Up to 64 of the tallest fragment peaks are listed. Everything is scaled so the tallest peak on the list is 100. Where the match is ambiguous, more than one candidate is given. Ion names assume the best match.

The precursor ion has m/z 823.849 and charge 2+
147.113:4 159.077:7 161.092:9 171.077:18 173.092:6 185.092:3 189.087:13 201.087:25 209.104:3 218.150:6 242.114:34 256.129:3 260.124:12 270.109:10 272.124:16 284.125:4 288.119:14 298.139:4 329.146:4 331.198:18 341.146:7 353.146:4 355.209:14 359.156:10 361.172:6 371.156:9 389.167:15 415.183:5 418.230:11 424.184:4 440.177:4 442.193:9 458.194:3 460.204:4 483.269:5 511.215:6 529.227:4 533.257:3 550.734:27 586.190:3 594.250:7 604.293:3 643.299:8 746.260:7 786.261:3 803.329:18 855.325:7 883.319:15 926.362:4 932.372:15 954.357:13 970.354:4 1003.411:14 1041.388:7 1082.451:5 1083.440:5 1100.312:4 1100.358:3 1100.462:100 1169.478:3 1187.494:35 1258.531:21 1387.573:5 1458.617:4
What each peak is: 147.113 [y1]; 159.077 [internal SA]; 161.092 [a2]; 171.077 [b2-H2O]; 173.092 [internal AE-CO]; 185.092 [internal SP]; 189.087 [b2]; 201.087 [internal AE]; 209.104 [internal HA]; 218.150 [y2]; 242.114 [b3-H2O]; 256.129 [internal ASP]; 260.124 [b3]; 270.109 [internal SAE-H2O]; 272.124 [internal AEA]; 288.119 [internal SAE]; 298.139 [internal PAE]; 355.209 [y3]; 359.156 [internal SAEA]; 361.172 [a4]; 371.156 [b4-H2O]; 389.167 [b4]; 442.193 [b5-H2O]; 460.204 [b5]; 483.269 [y4]; 529.227 [b6-H2O]; 550.734 [y9 2+]; 586.190 [internal C(+57.02)C(+57.02)QH]; 594.250 [y10 2+]; 643.299 [y5]; 746.260 [internal PAEC(+57.02)C(+57.02)Q]; 803.329 [y6]; 932.372 [y7]; 1003.411 [y8]; 1082.451 [y9-H2O]; 1083.440 [y9-NH3]; 1100.462 [y9]; 1169.478 [y10-H2O]; 1187.494 [y10]; 1258.531 [y11]; 1387.573 [y12]; 1458.617 [y13]
Peptide: TSAEASPAEC(+57.02)C(+57.02)QHAK
Match confidence: 0.99
Mods: carbamidomethylation on C10 and carbamidomethylation on C11
Chemical formula: C64H103N21O26S2
Theoretical neutral mass: 1645.6825 Da
From protein: GTPase-activating protein and VPS9 domain-containing protein 1 (GAPVD1, Q14C86)
Location: 61-75
Neutral mass: 1645.683 Da
Order not fixed by the main ion series: T1-S2

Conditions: Material from Homo sapiens was analysed. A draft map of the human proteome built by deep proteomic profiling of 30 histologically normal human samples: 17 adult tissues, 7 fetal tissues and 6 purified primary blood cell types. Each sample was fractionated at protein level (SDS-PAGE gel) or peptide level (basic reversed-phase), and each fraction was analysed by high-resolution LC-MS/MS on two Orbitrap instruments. These are HCD spectra.